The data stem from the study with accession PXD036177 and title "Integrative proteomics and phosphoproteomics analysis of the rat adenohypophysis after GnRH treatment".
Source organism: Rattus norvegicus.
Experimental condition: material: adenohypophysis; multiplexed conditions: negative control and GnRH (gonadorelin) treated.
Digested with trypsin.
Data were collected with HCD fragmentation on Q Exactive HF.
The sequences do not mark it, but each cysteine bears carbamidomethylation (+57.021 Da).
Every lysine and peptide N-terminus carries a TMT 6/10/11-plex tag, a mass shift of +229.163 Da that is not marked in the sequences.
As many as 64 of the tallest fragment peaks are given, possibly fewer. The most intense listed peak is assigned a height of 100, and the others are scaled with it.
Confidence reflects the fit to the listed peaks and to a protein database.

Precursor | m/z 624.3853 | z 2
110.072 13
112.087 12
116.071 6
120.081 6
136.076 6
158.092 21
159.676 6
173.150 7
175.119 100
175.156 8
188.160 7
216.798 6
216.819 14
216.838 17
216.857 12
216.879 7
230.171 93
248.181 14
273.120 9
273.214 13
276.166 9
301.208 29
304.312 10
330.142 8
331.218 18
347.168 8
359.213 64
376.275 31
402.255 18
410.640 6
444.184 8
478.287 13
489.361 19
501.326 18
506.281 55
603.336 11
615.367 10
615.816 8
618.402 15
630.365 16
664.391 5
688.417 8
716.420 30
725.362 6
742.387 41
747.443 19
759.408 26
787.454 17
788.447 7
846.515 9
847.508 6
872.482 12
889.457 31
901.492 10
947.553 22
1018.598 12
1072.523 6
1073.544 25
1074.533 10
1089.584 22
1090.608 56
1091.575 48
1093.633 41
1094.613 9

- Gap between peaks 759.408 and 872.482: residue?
  A residue mass of 113.084, that of leucine or isoleucine (L/I), matches the observed gap of 113.074.

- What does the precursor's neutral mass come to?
  By the relation M = (m/z − 1.00728) × 2, M is 1246.756 Da.

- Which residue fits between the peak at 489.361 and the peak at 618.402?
  Gap of 129.041 observed, consistent with residue mass 129.043 for glutamate (E).

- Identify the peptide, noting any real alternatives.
  ATVEELK
Est. probability: 99%
Close rivals: none

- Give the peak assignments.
  230.171 cleaved tag, 273.214 a1, 301.208 b1, 376.275 y1, 402.255 b2, 489.361 y2, 501.326 b3, 618.402 y3, 630.365 b4, 747.443 y4, 759.408 b5, 846.515 y5, 872.482 b6, 947.553 y6